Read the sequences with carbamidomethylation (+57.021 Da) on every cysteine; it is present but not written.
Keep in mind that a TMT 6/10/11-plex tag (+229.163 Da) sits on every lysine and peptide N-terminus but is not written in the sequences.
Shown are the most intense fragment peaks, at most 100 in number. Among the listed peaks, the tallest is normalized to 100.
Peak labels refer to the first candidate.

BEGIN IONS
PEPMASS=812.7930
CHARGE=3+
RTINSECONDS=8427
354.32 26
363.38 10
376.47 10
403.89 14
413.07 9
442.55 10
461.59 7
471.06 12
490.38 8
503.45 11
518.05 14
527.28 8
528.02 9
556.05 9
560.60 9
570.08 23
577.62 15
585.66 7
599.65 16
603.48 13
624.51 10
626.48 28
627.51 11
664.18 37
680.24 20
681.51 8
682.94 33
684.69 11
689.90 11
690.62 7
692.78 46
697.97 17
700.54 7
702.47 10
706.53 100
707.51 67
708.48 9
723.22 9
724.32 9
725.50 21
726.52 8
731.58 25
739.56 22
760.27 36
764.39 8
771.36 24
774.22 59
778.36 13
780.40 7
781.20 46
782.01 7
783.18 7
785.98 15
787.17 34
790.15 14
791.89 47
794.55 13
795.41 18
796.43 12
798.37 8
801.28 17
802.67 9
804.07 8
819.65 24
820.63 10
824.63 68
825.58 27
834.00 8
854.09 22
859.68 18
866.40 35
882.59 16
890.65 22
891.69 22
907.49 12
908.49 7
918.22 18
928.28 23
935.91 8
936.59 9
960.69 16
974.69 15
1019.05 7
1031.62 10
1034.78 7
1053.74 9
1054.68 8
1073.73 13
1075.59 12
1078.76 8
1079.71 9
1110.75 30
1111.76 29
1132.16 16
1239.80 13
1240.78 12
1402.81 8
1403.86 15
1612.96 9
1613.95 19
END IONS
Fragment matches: y(6) at 706.53; y(7) at 819.65; y(8) at 890.65; y(9) at 1053.74; y(9)^2+ at 527.28; y(10) at 1110.75; y(10)^2+ at 556.05; y(11) at 1239.80; y(12) at 1402.81; y(14) at 1612.96; b(4) at 624.51; b(5) at 725.50; b(5)^2+ at 363.38; b(6) at 824.63; b(6)^2+ at 413.07; b(7)^2+ at 461.59; b(8) at 1034.78; b(8)^2+ at 518.05; b(10)^2+ at 664.18; b(11)^2+ at 692.78; b(12)^2+ at 774.22; b(14)^2+ at 866.40; b(5) isotope at 726.52; y(7) isotope at 820.63; b(6) isotope at 825.58; y(11) isotope at 1240.78
Proposed sequence: GVTHTVPIYEGYALPHAILR [near certain, 99%]
PTMs: only the fixed ones
Chemical formula: C111[13C]4H179N28[15N]O29
Intensity explained: 34%
Neutral mass: 2435.357 Da
Termini: one end was not made by the enzyme
Order taken from the database: G1-H4, P15-R20

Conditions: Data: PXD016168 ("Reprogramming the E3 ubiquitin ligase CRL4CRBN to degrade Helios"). Species of origin: Homo sapiens. Sample conditions: run type: fraction series; strain: Jurkat; material: cells; health: T-cell acute lymphoblastic leukemia cell line; time: 4 hours; tmt channels: vehicle (DMSO) x3, ALV1 1 µM, ALV2 1 µM; fraction: 20. The enzyme used for digestion was trypsin. Mass spectrometer: Orbitrap Fusion Lumos. Fragmentation method: CID. Fragments were measured at unit resolution, so match them within 0.5 m/z.